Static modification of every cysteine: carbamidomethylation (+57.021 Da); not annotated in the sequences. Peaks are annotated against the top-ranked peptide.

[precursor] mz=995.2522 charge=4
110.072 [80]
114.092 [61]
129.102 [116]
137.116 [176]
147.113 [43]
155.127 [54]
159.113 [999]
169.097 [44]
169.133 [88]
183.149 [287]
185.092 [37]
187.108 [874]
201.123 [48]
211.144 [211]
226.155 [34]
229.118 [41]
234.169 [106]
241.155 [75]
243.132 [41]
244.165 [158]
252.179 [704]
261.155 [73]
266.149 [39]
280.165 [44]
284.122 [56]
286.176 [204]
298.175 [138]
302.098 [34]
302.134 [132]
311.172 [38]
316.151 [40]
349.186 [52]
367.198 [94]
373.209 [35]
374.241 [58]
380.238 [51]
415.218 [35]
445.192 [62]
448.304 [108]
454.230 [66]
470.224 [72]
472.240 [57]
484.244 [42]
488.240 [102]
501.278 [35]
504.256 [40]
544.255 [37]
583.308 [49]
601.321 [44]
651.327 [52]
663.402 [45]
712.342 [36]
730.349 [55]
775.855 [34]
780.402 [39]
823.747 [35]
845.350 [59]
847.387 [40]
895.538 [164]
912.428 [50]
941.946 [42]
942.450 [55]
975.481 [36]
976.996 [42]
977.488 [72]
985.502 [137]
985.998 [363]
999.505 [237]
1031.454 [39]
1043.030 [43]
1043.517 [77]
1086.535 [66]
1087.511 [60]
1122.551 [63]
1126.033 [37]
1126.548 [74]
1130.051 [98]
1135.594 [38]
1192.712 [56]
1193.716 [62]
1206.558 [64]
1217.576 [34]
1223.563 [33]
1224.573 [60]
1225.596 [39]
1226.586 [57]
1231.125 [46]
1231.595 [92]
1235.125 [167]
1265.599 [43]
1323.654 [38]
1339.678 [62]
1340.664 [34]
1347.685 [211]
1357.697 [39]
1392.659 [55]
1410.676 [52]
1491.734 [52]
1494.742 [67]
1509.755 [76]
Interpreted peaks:
y_1 +K(+8) 155.127
y_2 +P 252.179
y_4 +PV 448.304
y_6 +TN 663.402
y_10 1135.594
y_12 +PD 1347.685
y_13 +F 1494.742
y_18++ 999.505
y_19++ +S 1043.030
y_20++ +S 1086.535
y_21++ +S 1130.051
y_23++ +PL 1235.125
y_23+++ 823.747
y_32+++ 1126.548
y_35+++ +SDL 1231.595
b_2 +SV 187.108
b_3 +V 286.176
b_4 +S 373.209
b_5 +D 488.240
b_6 +L 601.321
b_7 +E 730.349
b_10 +ADD 1031.454
b_13 +VK(+8)G 1323.654
b_14 +S 1410.676
b_15 +V 1509.755
y_1-H2O 137.116
y_2-H2O 234.169
y_17-NH3++ 942.450
y_23-NH3++ 1226.586
b_2-H2O 169.097
b_5-H2O 470.224
b_6-H2O 583.308
b_7-H2O 712.342
b_14-H2O 1392.659
b_15-H2O 1491.734
a_2 159.113
int(PL-CO) 183.149
int(SP) 185.092
int(LS) 201.123
int(PL) 211.144
int(DL) 229.118
int(LE) 243.132
int(PPA) 266.149
int(PLS-H2O) 280.165
int(VSD-H2O) 284.122
int(PLS) 298.175
int(ADD) 302.098
int(VSD) 302.134
int(NPV) 311.172
int(SDL) 316.151
int(PPAT) 367.198
int(VK(+8)GS) 380.238
int(VSDL) 415.218
int(SDLE) 445.192
int(PLSSS) 472.240
int(PPATH) 504.256
int(PPATHF) 651.327
H immonium 110.072
Possible peptides:
  SVVSDLEADDVK(+8)GSVPLSSSPPATHFPDETEITNPVPK(+8) | secure
Modified residues: a heavy SILAC label on K12 and a heavy SILAC label on K38
Formula: C161[13C]12H273N39[15N]4O63
Error: +0.8 ppm
Intensity explained: 71%
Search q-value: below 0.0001
Source protein: DNA topoisomerase 2-alpha (TOP2A, P11388)
Protein's organism: Homo sapiens
Order not fixed by the main ion series: S1-V2, A8-D10, V11-G13, P16-L17, P21-H25, P27-D28, E29-I32, T33-N34, P35-V36

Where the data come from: Derived from Homo sapiens. Experimental condition: strain: HEK293T; material: nuclear extract pull-down; extract: mononucleosome pull-down, in-gel digest; bait: H2AK119ub1 mononucleosome and unmodified H2A mononucleosome mixed. The proteins had been digested by trypsin. The fragmentation method was HCD, and the measurements were made on Q Exactive.